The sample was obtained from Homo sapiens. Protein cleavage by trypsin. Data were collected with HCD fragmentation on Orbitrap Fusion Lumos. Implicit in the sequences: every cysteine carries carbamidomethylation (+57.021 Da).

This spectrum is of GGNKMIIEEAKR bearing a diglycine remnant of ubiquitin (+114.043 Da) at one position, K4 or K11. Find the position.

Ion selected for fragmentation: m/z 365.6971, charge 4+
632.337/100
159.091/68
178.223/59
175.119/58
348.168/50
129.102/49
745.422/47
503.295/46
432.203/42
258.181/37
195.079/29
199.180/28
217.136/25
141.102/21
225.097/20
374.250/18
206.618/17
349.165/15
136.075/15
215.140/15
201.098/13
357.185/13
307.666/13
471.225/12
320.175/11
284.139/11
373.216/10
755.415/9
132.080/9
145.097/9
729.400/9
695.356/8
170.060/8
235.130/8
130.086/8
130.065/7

There is a fit between y(4) at 503.295, y(5) at 632.337 and y(6) at 745.422 and K4, and none between y(4) at 503.295, y(5) at 632.337 and y(6) at 745.422 and K11. The modification is on K4: GGNK[GG]MIIEEAKR.

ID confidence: confident
Fragment ions: y(5) (632.337) | y(1) (175.119) | y(6) (745.422) | y(4) (503.295) | y(3) (374.250) | a(3) (201.098) | y(5)-H2O(2+) (307.666) | b(4) (471.225) | y(6)(2+) (373.216)